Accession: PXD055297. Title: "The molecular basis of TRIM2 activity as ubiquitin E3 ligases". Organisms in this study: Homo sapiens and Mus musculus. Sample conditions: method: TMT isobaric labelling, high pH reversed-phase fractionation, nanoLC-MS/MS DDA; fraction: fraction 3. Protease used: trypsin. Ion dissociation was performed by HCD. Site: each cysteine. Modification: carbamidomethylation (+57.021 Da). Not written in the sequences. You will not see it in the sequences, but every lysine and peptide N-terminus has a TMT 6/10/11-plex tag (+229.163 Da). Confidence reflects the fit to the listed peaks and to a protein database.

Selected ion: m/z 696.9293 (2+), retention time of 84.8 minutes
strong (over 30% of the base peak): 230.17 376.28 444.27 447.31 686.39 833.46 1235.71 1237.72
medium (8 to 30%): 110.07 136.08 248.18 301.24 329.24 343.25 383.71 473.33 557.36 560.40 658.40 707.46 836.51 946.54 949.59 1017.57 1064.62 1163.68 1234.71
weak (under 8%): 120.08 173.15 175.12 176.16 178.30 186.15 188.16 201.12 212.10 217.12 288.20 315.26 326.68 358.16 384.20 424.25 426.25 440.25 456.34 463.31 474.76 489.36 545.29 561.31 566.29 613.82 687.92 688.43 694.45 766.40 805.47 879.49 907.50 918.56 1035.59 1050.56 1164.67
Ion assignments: 120.08: Imm-F, 230.17: tag ion, 301.24: a1, 329.24: b1, 358.16: internal-DLE, 376.28: y1, 426.25: b2-H2O, 444.27: b2, 447.31: y2, 560.40: y3, 658.40: a4, 686.39: b4, 687.92: p-H2O^2, 707.46: y4, 805.47: a5, 833.46: b5, 836.51: y5, 946.54: b6, 949.59: y6, 1017.57: b7, 1064.62: y7
Proposed sequence: VDLEFLAK (almost certain, 99%)
Share of listed intensity explained: 61%
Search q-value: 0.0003
Protein match: Transitional endoplasmic reticulum ATPase (VCP, P55072)
Protein's organism: Homo sapiens
Observed mass: 1391.844 Da
Stretches of unproven order: none